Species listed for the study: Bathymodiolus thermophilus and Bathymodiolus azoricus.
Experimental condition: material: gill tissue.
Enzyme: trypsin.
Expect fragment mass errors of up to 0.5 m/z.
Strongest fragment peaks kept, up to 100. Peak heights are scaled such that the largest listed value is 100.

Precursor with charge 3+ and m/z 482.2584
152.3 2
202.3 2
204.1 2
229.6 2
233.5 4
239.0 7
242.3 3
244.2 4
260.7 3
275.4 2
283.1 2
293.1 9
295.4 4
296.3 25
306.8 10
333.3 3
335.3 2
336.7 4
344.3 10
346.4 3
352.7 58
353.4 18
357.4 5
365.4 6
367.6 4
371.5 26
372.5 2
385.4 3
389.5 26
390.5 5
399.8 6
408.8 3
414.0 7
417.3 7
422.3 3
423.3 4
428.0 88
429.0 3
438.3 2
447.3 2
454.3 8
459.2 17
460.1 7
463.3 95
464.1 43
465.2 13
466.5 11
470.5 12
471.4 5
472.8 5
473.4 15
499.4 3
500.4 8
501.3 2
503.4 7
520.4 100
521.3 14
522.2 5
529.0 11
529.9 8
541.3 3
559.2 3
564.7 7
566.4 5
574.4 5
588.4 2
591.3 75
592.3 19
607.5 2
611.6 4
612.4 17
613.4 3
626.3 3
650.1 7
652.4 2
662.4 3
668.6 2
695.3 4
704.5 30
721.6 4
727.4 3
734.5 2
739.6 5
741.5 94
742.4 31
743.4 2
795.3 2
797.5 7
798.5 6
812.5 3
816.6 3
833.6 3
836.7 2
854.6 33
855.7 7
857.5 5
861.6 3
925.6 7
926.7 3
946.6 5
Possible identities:
1. LWQALEIAMNQK (99%)
PTMs: none; Formula: C65H105N17O18S; Calculated mass: 1443.7544 Da; Mass error: -0.7 ppm; Share of listed intensity explained: 68%; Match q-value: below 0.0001
Labelled peaks:
ion	m/z
y(3) +NQK	389.5
y(4) +M	520.4
y(5) +A	591.3
y(5) 2+	296.3
y(6) +I	704.5
y(6) 2+	352.7
y(7) +E	833.6
y(7) 2+	417.3
y(8) +L	946.6
b(4)	499.4
b(5) +L	612.4
b(5) 2+	306.8
b(6) +E	741.5
b(6) 2+	371.5
b(7) +I	854.6
b(7) 2+	428.0
b(8) +A	925.6
b(8) 2+	463.3
b(9) 2+ +M	529.0
y(9)-H2O 2+	500.4
b(8)-H2O 2+	454.3
y(3) isotope	390.5
y(4) isotope	521.3
y(5) isotope	592.3
b(5) isotope	613.4
b(6) isotope	742.4
b(7) isotope	855.7
b(8) isotope	926.7